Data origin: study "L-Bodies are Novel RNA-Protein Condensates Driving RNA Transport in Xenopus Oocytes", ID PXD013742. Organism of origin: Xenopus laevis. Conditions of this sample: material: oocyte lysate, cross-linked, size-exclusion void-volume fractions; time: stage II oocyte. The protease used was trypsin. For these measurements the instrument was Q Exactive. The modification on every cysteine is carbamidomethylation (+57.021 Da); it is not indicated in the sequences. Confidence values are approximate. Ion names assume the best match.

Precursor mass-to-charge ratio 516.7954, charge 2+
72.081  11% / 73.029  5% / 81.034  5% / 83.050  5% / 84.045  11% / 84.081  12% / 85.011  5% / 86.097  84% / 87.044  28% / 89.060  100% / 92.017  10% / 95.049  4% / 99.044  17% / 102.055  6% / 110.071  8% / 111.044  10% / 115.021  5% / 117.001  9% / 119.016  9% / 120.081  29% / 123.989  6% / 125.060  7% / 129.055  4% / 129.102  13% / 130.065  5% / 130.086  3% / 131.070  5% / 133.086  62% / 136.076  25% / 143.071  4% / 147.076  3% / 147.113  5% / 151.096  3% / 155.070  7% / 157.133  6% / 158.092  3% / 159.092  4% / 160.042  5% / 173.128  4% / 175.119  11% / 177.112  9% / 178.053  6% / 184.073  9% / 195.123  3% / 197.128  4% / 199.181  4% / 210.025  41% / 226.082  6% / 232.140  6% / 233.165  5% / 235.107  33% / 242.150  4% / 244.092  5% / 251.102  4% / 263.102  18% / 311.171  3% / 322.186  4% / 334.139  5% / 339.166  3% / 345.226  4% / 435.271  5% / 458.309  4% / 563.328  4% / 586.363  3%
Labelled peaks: 84.045 is Imm-E-H2O | 86.097 is Imm-L/I | 102.055 is a(1) | 120.081 is Imm-F | 158.092 is y(1)-NH3 | 175.119 is y(1) | 226.082 is b(2)-H2O | 244.092 is b(2) | 322.186 is y(2) | 339.166 is b(3)-H2O | 435.271 is y(3) | 563.328 is y(4)
Candidate sequences:
* ENLLQLFR (98%)
PTMs: none
Chemical formula: C47H77N13O13
Precursor error: -0.1 ppm
Cleavages seen: 5 of 7
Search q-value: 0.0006
Precursor neutral mass: 1031.576 Da
Order not shown by the fragments: E1-N2